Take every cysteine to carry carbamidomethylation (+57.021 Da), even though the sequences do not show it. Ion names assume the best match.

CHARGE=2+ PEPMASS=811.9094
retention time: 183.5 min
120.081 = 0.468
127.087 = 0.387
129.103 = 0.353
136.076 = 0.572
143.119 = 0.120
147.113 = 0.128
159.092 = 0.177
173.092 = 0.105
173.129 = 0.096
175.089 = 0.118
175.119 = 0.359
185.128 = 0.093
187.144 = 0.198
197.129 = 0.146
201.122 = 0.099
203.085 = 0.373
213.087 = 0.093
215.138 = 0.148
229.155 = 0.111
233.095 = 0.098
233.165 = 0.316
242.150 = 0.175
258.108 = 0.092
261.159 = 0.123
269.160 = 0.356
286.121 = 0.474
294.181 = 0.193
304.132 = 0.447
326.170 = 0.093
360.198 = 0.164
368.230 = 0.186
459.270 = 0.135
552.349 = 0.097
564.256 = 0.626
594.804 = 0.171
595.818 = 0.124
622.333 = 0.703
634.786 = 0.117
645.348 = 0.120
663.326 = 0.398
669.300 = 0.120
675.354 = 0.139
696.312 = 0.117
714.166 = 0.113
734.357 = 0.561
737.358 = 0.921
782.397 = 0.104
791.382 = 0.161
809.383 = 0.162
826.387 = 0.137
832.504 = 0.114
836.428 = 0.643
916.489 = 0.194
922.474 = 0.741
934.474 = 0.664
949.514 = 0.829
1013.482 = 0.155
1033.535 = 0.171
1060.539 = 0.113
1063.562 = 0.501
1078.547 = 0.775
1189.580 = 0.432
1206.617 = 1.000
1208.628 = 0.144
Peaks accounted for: 1206.62 = y10 | 737.36 = y6 | 949.51 = y8 | 1078.55 = y9 | 622.33 = y5 | 836.43 = y7 | 136.08 = imm. Y | 286.12 = b3-H2O | 304.13 = b3 | 1189.58 = y10-NH3 | 203.09 = b2 | 175.12 = y1 | 187.14 = internal TI-CO | 242.15 = internal IQ | 594.80 = y10-H2O^2+ | 360.20 = y3 | 215.14 = internal TI | 197.13 = internal TI-H2O | 459.27 = y4 | 175.09 = a2 | 1060.54 = y9-H2O | 233.10 = internal MT | 258.11 = internal QE
Shortlist:
1. AMTIQELVDYVNAR, probability 90%
Modifications: none; Elemental formula: C70H115N19O23S; Monoisotopic mass: 1621.8134 Da; Mass error: -5.6 ppm; Explained intensity: 49%; Cleavages seen: 11 of 13; Species: Homo sapiens

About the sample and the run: Sampled organism(s): Homo sapiens. Recorded for this sample: strain: LoVo. How were the ions fragmented? By HCD.